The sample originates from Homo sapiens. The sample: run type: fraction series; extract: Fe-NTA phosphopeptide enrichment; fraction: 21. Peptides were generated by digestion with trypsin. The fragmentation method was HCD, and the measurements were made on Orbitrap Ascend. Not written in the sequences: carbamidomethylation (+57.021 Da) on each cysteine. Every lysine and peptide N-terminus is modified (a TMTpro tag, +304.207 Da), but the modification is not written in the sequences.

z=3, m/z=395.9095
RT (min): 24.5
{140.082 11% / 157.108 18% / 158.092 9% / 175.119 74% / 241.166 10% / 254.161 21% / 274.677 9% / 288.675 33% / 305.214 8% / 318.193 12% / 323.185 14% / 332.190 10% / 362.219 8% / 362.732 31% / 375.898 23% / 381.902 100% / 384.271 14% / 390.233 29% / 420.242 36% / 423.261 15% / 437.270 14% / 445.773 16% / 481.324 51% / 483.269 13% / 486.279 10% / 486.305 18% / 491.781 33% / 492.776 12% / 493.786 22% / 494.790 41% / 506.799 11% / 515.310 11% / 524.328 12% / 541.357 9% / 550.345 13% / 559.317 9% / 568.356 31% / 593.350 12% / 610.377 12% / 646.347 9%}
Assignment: DRS[Dehydrated]PLRR
Confidence: strong, 90%
Elemental formula: C44[13C]7H89N17[15N]2O13 | Theoretical neutral mass: 1184.7063 Da | Precursor error: +0.3 ppm | Bonds covered: 4 of 6 | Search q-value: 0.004
Assignments: y1 +R 175.119, y4 +PLR 541.357, y5 +S[Dehydrated] 610.377, b1 +D 420.242, b2²⁺ +R 288.675, b3²⁺ +S[Dehydrated] 323.185, y1-H2O 157.108, y1-NH3 158.092, y4-NH3 524.328, y5-NH3 593.350, b2-NH3 559.317, parent-NH3³⁺ 390.233, intact tag 305.214